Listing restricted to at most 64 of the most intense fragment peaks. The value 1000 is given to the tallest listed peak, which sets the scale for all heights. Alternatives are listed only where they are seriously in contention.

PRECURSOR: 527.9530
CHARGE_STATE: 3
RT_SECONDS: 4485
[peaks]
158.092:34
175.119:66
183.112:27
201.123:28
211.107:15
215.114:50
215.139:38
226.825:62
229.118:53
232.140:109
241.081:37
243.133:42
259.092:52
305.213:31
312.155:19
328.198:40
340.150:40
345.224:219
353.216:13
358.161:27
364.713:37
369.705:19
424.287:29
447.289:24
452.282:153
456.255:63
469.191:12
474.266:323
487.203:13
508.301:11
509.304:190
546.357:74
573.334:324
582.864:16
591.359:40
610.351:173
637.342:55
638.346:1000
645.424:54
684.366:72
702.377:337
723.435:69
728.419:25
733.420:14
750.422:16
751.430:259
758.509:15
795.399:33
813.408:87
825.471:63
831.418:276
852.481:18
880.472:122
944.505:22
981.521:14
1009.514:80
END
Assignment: (+304.21)-FGEIEEVELGR (prob. 99%)
Mods: a TMTpro tag on the N-terminus
Intensity explained: 88%
Backbone bonds with an ion: 10 of 10
Peaks accounted for:
m/z 158.092: y1-NH3+
m/z 175.119: y1+
m/z 201.123: EV-CO internal
m/z 211.107: EV-H2O internal
m/z 215.114: y2-NH3+
m/z 215.139: EI-CO internal
m/z 229.118: EV internal
m/z 232.140: y2+
m/z 241.081: EE-H2O internal
m/z 243.133: EI internal
m/z 259.092: EE internal
m/z 305.213: intact tag
m/z 328.198: y3-NH3+
m/z 340.150: EEV-H2O internal
m/z 345.224: y3+
m/z 358.161: EEV internal
m/z 424.287: a1+
m/z 452.282: b1+
m/z 456.255: y4-H2O+
m/z 474.266: y4+
m/z 487.203: EEVE internal
m/z 509.304: b2+
m/z 573.334: y5+
m/z 610.351: a3+
m/z 638.346: b3+
m/z 684.366: y6-H2O+
m/z 702.377: y6+
m/z 723.435: a4+
m/z 733.420: b4-H2O+
m/z 751.430: b4+
m/z 813.408: y7-H2O+
m/z 831.418: y7+
m/z 852.481: a5+
m/z 880.472: b5+
m/z 944.505: y8+
m/z 981.521: a6+
m/z 1009.514: b6+
Likely co-fragmented peptide: (+304.21)-AAVVLPHGVLFR, charge 3, m/z 528.33; its peaks: b2+ 447.289, b3+ 546.357, y5+ 591.359, b4+ 645.424, y6+ 728.419, b5+ 758.509, y7+ 825.471

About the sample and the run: Proteins were subjected to digestion with trypsin. Analysis was carried out on Orbitrap Fusion Lumos.